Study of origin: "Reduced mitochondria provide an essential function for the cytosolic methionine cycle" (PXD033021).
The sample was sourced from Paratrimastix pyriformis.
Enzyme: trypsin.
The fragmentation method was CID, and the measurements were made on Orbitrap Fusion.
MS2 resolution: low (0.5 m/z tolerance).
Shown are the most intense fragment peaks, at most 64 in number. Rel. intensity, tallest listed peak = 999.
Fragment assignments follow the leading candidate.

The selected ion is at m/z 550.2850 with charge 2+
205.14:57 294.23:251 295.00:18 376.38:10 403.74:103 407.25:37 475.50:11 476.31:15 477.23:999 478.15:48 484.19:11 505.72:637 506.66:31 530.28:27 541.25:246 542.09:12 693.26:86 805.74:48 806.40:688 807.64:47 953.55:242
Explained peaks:
y3 +FGA	294.23
y4 +L	407.25
b3 +[TMT6plex]-GQD	530.28
b4 +Y	693.26
b5 +L	806.40
b6 +F	953.55
precursor-18(2+)	541.25
Putative peptide: [TMT6plex]-GQDYLFGA [99%]
Mods: a TMT 6/10/11-plex tag on the N-terminus
Formula: C48[13C]4H75N10[15N]O15
Theoretical neutral mass: 1098.5549 Da
Precursor error: +0.5 ppm
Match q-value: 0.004
Measured neutral mass: 1098.555 Da
Residues the ladder does not order: G1-D3, G7-A8